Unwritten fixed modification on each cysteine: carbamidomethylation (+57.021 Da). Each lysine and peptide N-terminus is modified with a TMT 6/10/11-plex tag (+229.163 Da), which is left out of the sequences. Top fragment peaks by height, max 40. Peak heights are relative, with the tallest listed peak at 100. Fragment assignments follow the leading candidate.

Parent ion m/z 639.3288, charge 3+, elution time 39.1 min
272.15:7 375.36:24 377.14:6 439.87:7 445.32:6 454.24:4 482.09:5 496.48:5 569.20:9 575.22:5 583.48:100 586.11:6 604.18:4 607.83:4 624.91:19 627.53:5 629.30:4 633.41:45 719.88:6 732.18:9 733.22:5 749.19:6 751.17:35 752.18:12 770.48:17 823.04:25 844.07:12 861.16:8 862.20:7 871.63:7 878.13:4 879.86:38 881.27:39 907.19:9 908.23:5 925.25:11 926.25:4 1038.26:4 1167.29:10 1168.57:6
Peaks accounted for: y10++ 583.48, parent-H2O+++ 633.41, b5 751.17, b13++ 823.04, y6++ 375.36, y14++ 770.48, b5 13C 752.18, b7 925.25, b9 1167.29, y6-NH3 732.18, y5-NH3 569.20, b7-H2O 907.19, y7-NH3 861.16, y5 586.11, y6 749.19, y13++ 719.88, b1 377.14, b7-H2O 13C 908.23, y4-NH3 482.09, b7 13C 926.25, b8 1038.26, y7 878.13, b7-H2O++ 454.24
Match: FTGTDSSIEYSARPR 99%
Modifications: only the fixed ones
Formula: C80[13C]4H131N22[15N]O28
Calculated mass: 1914.9638 Da
Mass error: +0.4 ppm
Explained intensity: 67%
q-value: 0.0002
Species: Mus musculus
Residues the ladder does not order: G3-D5, S11-R13, P14-R15

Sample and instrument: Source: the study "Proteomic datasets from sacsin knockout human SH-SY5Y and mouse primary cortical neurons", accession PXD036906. Source species: Mus musculus. Cleaved with trypsin. Precursors were fragmented using CID. MS2 resolution: low (0.5 m/z tolerance).